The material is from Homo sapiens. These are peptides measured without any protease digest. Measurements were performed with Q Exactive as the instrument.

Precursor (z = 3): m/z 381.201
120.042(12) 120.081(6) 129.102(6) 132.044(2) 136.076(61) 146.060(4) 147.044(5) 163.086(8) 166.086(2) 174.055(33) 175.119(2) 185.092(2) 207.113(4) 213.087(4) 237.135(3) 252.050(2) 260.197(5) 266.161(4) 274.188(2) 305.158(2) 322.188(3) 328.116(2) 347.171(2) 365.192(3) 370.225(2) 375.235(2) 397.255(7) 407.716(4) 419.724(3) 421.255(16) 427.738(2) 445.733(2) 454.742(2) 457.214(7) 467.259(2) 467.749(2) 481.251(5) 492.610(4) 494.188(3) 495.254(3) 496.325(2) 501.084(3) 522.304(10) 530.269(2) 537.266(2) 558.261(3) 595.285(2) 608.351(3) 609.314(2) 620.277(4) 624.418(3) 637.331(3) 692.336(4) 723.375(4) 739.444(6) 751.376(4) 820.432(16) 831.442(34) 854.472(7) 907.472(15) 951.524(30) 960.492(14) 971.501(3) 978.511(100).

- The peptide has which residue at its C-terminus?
  F = phenylalanine.

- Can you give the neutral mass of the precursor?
  Computed: 1140.581 Da. Method: (m/z − 1.00728) × 3.

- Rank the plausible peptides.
  YARNDTVRF
Confidence: high

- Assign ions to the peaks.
  y8 978.511, imm(Y) 136.076, y3 421.255, y7 907.472, y8-H2O 960.492, y4 522.304, ARND internal 457.214, imm(F) 120.081, y6 751.376, a2 207.113, b5 620.277, y2 322.188, y5 637.331, y2-NH3 305.158, y1 166.086

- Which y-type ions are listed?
  y1, y2, y3, y4, y5, y6, y7 and y8.

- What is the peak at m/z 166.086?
  Ion: y1. m/z: 166.086. Corresponds to the last residue (F), charge 1+.

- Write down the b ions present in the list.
  b5.